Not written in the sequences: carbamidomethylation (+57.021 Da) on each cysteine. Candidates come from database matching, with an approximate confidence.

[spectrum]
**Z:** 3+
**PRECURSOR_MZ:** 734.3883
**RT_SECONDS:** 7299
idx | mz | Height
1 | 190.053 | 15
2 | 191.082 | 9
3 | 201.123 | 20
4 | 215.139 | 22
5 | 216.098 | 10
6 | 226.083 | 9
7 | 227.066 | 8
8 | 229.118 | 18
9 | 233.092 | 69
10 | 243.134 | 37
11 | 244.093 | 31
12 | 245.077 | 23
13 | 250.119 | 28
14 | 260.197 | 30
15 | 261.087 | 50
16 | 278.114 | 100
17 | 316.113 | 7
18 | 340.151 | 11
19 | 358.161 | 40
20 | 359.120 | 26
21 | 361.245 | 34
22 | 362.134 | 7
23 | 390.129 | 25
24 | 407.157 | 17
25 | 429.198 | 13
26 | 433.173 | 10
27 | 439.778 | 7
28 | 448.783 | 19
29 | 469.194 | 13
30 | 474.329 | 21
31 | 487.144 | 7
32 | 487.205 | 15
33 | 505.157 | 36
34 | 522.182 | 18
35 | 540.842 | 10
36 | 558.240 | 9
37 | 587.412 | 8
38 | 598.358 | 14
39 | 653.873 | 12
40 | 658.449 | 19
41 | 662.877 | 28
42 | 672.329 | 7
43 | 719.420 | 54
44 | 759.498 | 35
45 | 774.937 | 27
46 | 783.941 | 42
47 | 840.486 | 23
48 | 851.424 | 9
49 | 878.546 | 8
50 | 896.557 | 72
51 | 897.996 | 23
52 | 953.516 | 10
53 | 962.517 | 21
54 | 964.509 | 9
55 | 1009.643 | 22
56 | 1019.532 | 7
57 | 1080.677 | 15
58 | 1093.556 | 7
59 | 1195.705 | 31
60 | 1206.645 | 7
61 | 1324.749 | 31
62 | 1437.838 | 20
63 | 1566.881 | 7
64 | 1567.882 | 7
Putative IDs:
1) YNEDLELEDAIHTAILTLK (confident, 99%)
PTMs: none
Chemical formula: C98H157N23O34
Calculated monoisotopic mass: 2200.1263 Da
Error: +7.6 ppm
Matched intensity: 87%
Bonds covered: 17 of 18
Protein match: Proteasome subunit alpha type-2 (PSMA2, P25787)
Stretches of unproven order: L18-K19
Identified fragments:
b2: 278.114
y8: 896.557
y13++: 719.420
b2-NH3: 261.087
y14++: 783.941
internal EDL: 358.161
internal LE: 243.134
b4-NH3: 505.157
y7: 759.498
y3: 361.245
y12: 1324.749
y11: 1195.705
internal NE: 244.093
y2: 260.197
y12++: 662.877
a2: 250.119
y14-H2O++: 774.937
internal NED: 359.120
b3-NH3: 390.129
internal ED: 245.077
y15++: 840.486
y16++: 897.996
y9: 1009.643
internal LT: 215.139
y4: 474.329
y17++: 962.517
internal DL-CO: 201.123
y13: 1437.838
y6: 658.449
y8++: 448.783
b4: 522.182
internal DL: 229.118
b3: 407.157
internal EDLE: 487.205
y10: 1080.677
y11++: 598.358
internal LEDA: 429.198
y12-H2O++: 653.873
internal EDL-H2O: 340.151
y17-H2O++: 953.516
internal NE-CO: 216.098
y10++: 540.842
internal NE-H2O: 226.083
y5: 587.412
internal ED-H2O: 227.066
y8-H2O: 878.546
internal EDA: 316.113
y14 iso1: 1567.882
y18++: 1019.532
y14: 1566.881
y8-H2O++: 439.778

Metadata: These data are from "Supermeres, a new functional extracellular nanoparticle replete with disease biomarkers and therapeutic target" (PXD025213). The biological material was derived from Homo sapiens. Extracellular nanoparticles (small extracellular vesicles, non-vesicular fractions, exomeres and supermeres) were isolated from DiFi colorectal cancer cells by sequential ultracentrifugation and iodixanol gradients. Their proteomes were compared by LC-MS/MS to define the protein content of supermeres. Proteolysis was carried out with trypsin. Spectra from Q Exactive Plus, fragmentation method HCD.